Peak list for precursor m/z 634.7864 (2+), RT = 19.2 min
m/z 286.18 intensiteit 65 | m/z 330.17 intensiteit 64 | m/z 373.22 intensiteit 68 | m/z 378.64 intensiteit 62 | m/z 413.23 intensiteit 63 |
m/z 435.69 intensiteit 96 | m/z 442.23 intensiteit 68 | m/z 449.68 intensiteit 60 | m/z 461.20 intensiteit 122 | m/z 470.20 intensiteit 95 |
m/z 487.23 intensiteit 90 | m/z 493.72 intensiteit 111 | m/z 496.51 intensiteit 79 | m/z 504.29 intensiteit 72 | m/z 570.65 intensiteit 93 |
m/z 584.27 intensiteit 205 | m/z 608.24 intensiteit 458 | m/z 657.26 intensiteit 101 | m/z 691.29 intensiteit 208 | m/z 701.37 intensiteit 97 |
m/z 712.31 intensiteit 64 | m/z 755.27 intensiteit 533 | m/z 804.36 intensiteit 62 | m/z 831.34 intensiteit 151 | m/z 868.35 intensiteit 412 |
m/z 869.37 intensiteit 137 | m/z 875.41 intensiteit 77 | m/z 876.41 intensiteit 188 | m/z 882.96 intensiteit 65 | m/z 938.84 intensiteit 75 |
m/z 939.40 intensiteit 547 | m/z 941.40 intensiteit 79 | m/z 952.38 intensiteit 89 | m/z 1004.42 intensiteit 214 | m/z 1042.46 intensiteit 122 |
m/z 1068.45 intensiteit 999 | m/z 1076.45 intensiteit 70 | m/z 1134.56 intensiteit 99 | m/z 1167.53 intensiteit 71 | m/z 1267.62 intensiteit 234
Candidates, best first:
- TVEALM[Oxidation]SC[Carbamidomethyl]GER	very high
Chemical formula: C49H85N15O20S2
Theoretical neutral mass: 1267.5537 Da
Intensity explained: 59%
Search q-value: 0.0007
Precursor neutral mass: 1267.558 Da
Order not fixed by the main ion series: S7-R11
Fragment ions: b(3) 330.17; y(8)-H2O^2 461.20; y(8)^2 470.20; y(10)^2 584.27; y(5) 608.24; y(6)-CH4SO 691.29; y(6) 755.27; y(7) 868.35; y(8)-CH4SO 875.41; y(8) 939.40; y(9) 1068.45; b(10)-H2O 1076.45; y(10) 1167.53

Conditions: Peptides were generated by digestion with trypsin. Mass spectrometer: timsTOF Pro.